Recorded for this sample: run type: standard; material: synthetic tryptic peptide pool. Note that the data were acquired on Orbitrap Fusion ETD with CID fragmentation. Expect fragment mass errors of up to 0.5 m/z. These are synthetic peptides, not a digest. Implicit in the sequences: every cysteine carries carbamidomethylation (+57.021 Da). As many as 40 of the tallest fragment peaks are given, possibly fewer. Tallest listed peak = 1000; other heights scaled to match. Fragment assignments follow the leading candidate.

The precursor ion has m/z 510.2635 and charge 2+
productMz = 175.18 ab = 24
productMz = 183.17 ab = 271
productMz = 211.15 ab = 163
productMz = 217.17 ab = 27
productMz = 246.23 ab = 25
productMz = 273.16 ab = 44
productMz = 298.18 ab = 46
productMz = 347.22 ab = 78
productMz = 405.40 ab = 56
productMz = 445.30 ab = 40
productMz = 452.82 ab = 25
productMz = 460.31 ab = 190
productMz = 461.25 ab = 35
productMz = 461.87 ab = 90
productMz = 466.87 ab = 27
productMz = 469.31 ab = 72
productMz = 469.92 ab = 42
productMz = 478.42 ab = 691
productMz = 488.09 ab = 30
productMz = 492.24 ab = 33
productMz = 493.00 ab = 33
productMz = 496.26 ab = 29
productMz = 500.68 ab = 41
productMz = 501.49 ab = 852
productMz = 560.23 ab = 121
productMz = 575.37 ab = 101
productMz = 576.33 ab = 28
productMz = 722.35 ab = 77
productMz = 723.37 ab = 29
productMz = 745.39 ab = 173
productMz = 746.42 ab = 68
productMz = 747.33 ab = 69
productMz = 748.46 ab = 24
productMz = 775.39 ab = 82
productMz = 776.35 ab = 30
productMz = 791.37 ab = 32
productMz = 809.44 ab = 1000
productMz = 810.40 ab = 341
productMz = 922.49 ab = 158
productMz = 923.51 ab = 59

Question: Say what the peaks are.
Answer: 175.18 is y1 | 183.17 is a2 | 211.15 is b2 | 246.23 is y2 | 298.18 is b3 | 347.22 is y3 | 405.40 is y7++ | 445.30 is b4 | 460.31 is y4 | 461.25 is y4 isotope | 461.87 is y8++ | 501.49 is precursor-H2O++ | 560.23 is b5 | 575.37 is y5 | 576.33 is y5 isotope | 722.35 is y6 | 723.37 is y6 isotope | 791.37 is y7-H2O | 809.44 is y7 | 810.40 is y7 isotope | 922.49 is y8 | 923.51 is y8 isotope

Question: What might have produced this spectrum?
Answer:
1. PLSM(ox)DLTAR (confidence 99%)

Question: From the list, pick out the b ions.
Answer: b2, b3, b4 and b5.

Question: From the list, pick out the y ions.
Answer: y1, y2, y3, y4, y5, y6, y7 and y8.